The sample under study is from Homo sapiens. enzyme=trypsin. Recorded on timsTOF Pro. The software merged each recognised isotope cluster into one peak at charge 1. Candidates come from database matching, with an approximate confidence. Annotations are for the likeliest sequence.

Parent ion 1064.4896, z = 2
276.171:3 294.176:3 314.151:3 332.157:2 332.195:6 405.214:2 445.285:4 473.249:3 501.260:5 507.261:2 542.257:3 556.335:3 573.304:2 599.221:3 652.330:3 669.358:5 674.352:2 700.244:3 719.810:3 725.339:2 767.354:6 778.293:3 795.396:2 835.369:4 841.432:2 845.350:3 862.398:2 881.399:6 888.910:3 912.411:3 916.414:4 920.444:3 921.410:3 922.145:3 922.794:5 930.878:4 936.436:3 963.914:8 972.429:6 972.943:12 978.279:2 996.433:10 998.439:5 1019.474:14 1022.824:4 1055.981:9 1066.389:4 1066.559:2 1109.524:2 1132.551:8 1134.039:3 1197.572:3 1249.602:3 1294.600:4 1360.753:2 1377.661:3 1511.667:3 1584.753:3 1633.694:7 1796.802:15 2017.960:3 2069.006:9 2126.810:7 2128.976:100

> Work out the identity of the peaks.
y2 at 294.176, y5 at 652.330, y6 at 767.354, y7 at 881.399, y8 at 996.433, y9 at 1109.524, y13 at 1511.667, y16 at 1796.802, y17++ at 972.429, b3 at 332.195, b4 at 445.285, b10 at 1019.474, b11 at 1132.551, y2-H2O at 276.171, y3-NH3 at 405.214, y17-NH3++ at 963.914, parent-NH3++ at 1055.981

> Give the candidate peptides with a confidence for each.
IAFLGDDESALDNDETQFK
Probability correct: 99%